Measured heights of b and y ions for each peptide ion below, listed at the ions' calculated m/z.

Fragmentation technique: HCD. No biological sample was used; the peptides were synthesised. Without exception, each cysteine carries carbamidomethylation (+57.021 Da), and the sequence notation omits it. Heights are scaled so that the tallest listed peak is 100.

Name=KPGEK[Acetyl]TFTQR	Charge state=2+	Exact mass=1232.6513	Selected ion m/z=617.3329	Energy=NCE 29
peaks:
1105.564 <38> y(9)
1059.547 <2> b(9)
1008.511 <30> y(8)
951.489 <5> y(7)
931.488 <2> b(8)
830.441 <2> b(7)
822.447 <8> y(6)
652.341 <9> y(5)
582.325 <2> b(5)
553.285 <100> y(9)++
551.294 <4> y(4)
504.759 <1> y(8)++
412.219 <3> b(4)
404.225 <2> y(3)
226.155 <12> b(2)
175.119 <6> y(1)

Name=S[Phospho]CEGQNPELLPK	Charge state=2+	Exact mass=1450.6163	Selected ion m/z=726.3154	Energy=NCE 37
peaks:
1124.595 <4> y(10)
995.552 <20> y(9)
938.531 <2> y(8)
810.472 <12> y(7)
696.429 <29> y(6)
599.376 <2> y(5)
470.334 <7> y(4)
457.079 <3> b(3)
357.250 <21> y(3)
328.036 <6> b(2)
244.166 <100> y(2)
147.113 <15> y(1)

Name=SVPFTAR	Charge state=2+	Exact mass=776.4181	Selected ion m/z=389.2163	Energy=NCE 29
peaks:
591.325 <100> y(5)
494.272 <81> y(4)
347.204 <54> y(3)
296.166 <83> y(5)++
246.156 <4> y(2)
187.108 <14> b(2)
175.119 <21> y(1)

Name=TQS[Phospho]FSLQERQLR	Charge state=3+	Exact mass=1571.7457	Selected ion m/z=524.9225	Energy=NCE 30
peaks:
672.327 <81> y(10)++
588.828 <100> y(9)++
572.363 <3> y(4)
515.294 <74> y(8)++
471.778 <21> y(7)++
415.236 <13> y(6)++
397.112 <4> b(3)
351.206 <5> y(5)++
286.685 <3> y(4)++
230.114 <43> b(2)
175.119 <6> y(1)

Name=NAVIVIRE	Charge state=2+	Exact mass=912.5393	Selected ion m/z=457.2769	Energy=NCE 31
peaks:
799.504 <4> y(7)
766.493 <2> b(7)
728.466 <50> y(6)
629.398 <100> y(5)
516.314 <39> y(4)
417.246 <13> y(3)
398.240 <4> b(4)
315.203 <3> y(5)++
304.162 <3> y(2)
285.156 <39> b(3)
186.087 <34> b(2)
148.060 <7> y(1)

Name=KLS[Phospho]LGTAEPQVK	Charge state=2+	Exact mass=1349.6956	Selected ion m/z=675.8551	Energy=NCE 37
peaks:
1109.524 <1> y(10)
1105.529 <2> b(10)
942.525 <10> y(9)
880.418 <15> b(8)
829.441 <21> y(8)
772.420 <6> y(7)
751.375 <4> b(7)
680.338 <2> b(6)
671.372 <8> y(6)
600.335 <7> y(5)
471.293 <100> y(4)
374.240 <5> y(3)
246.181 <25> y(2)
242.186 <34> b(2)
147.113 <28> y(1)

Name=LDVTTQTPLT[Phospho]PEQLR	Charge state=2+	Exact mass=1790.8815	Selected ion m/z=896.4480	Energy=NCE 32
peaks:
1363.662 <8> y(11)
1134.555 <20> y(9)
1033.508 <69> y(8)
823.371 <5> y(6)
759.388 <10> b(7)
658.341 <5> b(6)
642.357 <100> y(5)
530.282 <7> b(5)
517.258 <8> y(8)++
429.234 <16> b(4)
416.262 <10> y(3)
328.187 <12> b(3)
288.203 <5> y(2)
229.118 <17> b(2)
175.119 <10> y(1)

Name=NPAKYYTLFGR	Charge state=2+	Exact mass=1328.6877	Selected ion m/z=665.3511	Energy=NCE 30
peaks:
1098.562 <3> b(9)
951.493 <5> b(8)
919.467 <100> y(7)
838.409 <4> b(7)
756.404 <65> y(6)
737.362 <7> b(6)
608.330 <14> y(10)++
593.341 <30> y(5)
574.298 <15> b(5)
559.803 <2> y(9)++
524.285 <5> y(8)++
492.293 <13> y(4)
411.235 <33> b(4)
379.209 <16> y(3)
232.140 <14> y(2)
175.119 <6> y(1)

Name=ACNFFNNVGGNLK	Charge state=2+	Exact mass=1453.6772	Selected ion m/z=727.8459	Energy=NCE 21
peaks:
1308.579 <6> b(12)
1223.617 <63> y(11)
1195.495 <4> b(11)
1109.574 <37> y(10)
1081.452 <2> b(10)
1024.431 <3> b(9)
967.409 <19> b(8)
962.505 <100> y(9)
868.341 <7> b(7)
815.437 <77> y(8)
754.298 <8> b(6)
701.394 <33> y(7)
692.327 <24> y(12)++
640.255 <23> b(5)
612.312 <26> y(11)++
587.351 <25> y(6)
555.291 <2> y(10)++
493.186 <58> b(4)
488.283 <93> y(5)
431.261 <19> y(4)
374.240 <8> y(3)
346.118 <42> b(3)
260.197 <14> y(2)
232.075 <90> b(2)
147.113 <19> y(1)

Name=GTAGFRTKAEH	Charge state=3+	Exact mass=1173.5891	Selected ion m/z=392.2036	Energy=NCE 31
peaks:
585.299 <3> y(5)
559.291 <2> y(10)++
510.267 <1> b(10)++
508.767 <100> y(9)++
484.251 <1> y(4)
473.249 <69> y(8)++
444.738 <7> y(7)++
371.204 <3> y(6)++
356.156 <6> y(3)
285.119 <6> y(2)
159.076 <18> b(2)
156.077 <87> y(1)

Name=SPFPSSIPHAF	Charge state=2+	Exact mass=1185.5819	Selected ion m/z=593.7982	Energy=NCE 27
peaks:
1021.510 <2> b(10)
1002.504 <21> y(9)
950.473 <2> b(9)
855.436 <100> y(8)
813.414 <5> b(8)
758.383 <14> y(7)
716.361 <4> b(7)
671.351 <5> y(6)
550.282 <6> y(10)++
516.245 <2> b(5)
511.259 <11> b(10)++
501.756 <28> y(9)++
475.740 <14> b(9)++
471.235 <48> y(4)
428.222 <36> y(8)++
374.182 <2> y(3)
332.160 <35> b(3)
237.123 <4> y(2)
185.092 <33> b(2)
166.086 <17> y(1)